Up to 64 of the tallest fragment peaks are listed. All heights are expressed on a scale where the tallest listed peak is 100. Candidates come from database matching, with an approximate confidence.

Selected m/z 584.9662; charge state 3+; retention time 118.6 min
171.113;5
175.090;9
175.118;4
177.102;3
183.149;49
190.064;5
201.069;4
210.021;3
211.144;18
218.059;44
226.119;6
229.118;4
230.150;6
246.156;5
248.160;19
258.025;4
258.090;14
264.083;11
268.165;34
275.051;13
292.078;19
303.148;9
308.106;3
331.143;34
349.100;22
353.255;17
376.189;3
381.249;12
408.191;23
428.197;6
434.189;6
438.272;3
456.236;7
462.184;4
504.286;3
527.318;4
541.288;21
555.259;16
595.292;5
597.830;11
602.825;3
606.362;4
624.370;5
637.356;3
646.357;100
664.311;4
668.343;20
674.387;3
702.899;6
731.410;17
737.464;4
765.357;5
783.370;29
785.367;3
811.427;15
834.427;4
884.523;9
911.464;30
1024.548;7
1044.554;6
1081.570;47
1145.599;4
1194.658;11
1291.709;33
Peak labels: 646.357: y(11)²⁺, 183.149: internal LP-CO, 1081.570: y(9), 218.059: internal C[Carbamidomethyl]G, 268.165: internal GLP, 331.143: internal C[Carbamidomethyl]GL, 1291.709: y(11), 911.464: y(7), 783.370: y(6), 408.191: y(3), 349.100: b(3), 541.288: y(9)²⁺, 668.343: y(5), 292.078: b(2), 248.160: y(2), 211.144: internal LP, 731.410: y(13)²⁺, 555.259: y(4), 811.427: y(14)²⁺, 381.249: internal GLPI, 264.083: a(2), 1194.658: y(10), 597.830: y(10)²⁺, 456.236: y(7)²⁺, 1024.548: y(8), 702.899: y(12)²⁺, 434.189: a(4), 428.197: internal C[Carbamidomethyl]GLP, 230.150: y(2)-H2O, 190.064: internal C[Carbamidomethyl]G-CO, 624.370: internal PIGIKD, 765.357: y(6)-H2O, 171.113: internal GL, 462.184: b(4), 229.118: internal DL, 637.356: y(11)-H2O²⁺, 308.106: internal FC[Carbamidomethyl], 376.189: internal DLF
Proposed peptides:
#1 MC[Carbamidomethyl]GLPIGIKDLFC[Carbamidomethyl]TK (confidence 0.99)
Modified residues: carbamidomethylation on C2 and carbamidomethylation on C13 | Intensity explained: 83% | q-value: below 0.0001 | Order taken from the database: T14-K15

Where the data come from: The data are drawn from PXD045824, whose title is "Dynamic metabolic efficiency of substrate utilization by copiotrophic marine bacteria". The study covers Alteromonas macleodii and Ruegeria pomeroyi DSS-3. Experimental condition: strain: DSS-3; material: cells; medium: glucose + acetate. The proteins underwent trypsin digestion. Measurements were performed with Orbitrap Fusion as the instrument.